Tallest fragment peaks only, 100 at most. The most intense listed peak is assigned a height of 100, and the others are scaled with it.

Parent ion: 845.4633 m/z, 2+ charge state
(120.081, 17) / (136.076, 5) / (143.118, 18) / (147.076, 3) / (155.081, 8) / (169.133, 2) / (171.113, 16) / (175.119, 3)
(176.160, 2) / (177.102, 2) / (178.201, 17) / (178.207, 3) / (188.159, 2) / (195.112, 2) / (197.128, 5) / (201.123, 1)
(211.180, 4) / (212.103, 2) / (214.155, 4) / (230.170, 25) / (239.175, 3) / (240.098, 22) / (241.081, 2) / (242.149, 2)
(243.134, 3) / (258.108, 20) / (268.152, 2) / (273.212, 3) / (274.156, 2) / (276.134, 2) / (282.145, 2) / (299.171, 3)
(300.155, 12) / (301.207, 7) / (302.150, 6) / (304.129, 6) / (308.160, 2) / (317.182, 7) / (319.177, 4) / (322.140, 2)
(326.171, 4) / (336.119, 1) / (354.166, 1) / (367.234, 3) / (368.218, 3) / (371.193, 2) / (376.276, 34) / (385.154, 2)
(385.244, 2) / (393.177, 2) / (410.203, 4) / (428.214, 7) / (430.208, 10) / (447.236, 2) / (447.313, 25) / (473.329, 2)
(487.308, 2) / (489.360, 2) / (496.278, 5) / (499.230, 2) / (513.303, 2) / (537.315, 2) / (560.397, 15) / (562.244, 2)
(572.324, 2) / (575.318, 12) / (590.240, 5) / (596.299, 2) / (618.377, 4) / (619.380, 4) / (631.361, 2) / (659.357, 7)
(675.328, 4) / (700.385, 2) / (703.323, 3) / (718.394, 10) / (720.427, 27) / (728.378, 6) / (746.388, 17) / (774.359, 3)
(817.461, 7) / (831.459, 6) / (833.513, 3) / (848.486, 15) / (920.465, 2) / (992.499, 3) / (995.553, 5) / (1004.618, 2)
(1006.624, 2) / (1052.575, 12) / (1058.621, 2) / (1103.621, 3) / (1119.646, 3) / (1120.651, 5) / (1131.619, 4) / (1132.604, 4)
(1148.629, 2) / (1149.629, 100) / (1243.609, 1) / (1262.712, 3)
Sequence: GLEQIPGFQC[Carbamidomethyl]LAK[TMT6plex] (99%)
Modifications: carbamidomethylation on C10 and a TMT 6/10/11-plex tag on K13 | Calculated mass: 1688.9123 Da | Bond coverage: 11 of 12 | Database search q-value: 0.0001 | Precursor neutral mass: 1688.912 Da | Residues whose order the peaks leave open: G1-L2
Annotation: 1149.629 = y8 | 376.276 = y1 | 720.427 = y4 | 447.313 = y2 | 230.170 = whole tag | 240.098 = EQ-H2O internal | 258.108 = EQ internal | 143.118 = a2 | 120.081 = imm. F | 171.113 = b2 | 560.397 = y3 | 848.486 = y5 | 300.155 = b3 | 1052.575 = y7 | 575.318 = y8^2 | 430.208 = PGFQ internal | 155.081 = PG internal | 428.214 = b4 | 831.459 = y5-NH3 | 302.150 = PGF internal | 590.240 = PGFQC[Carbamidomethyl] internal | 995.553 = y6 | 1132.604 = y8-NH3 | 214.155 = QI-CO internal | 410.203 = b4-H2O | 703.323 = PGFQC[Carbamidomethyl]L internal | 1262.712 = y9 | 243.134 = LE internal | 371.193 = LEQ internal | 282.145 = b3-H2O | 276.134 = FQ internal | 242.149 = QI internal | 1243.609 = b11

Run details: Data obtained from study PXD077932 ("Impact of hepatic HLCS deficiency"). Sample organism: Mus musculus. Cleavage enzyme: trypsin. Instrument = Orbitrap Fusion Lumos; fragmentation = HCD.